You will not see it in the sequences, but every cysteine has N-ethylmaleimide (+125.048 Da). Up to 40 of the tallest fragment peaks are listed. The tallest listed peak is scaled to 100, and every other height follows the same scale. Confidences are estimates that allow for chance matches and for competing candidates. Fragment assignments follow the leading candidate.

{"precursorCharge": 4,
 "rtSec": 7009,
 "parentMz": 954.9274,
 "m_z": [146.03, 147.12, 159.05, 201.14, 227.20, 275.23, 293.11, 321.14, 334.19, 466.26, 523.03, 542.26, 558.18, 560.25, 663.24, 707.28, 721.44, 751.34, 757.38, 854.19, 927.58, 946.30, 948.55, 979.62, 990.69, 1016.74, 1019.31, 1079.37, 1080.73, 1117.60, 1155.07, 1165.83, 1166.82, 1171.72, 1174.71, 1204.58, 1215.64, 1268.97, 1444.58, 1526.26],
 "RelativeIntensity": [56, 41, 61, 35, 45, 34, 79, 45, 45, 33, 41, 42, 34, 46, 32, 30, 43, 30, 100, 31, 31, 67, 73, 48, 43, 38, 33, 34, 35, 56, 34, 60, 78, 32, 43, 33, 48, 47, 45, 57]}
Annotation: no assignments
ID: not identified
Precursor neutral mass: 3815.680 Da

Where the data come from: The study covers Homo sapiens and Mus musculus. Experimental condition: extract: in-gel tryptic digest. Digestion was done with trypsin. Fragmentation was carried out by HCD, with Orbitrap Fusion Lumos as the instrument. Expect fragment mass errors of up to 0.5 m/z.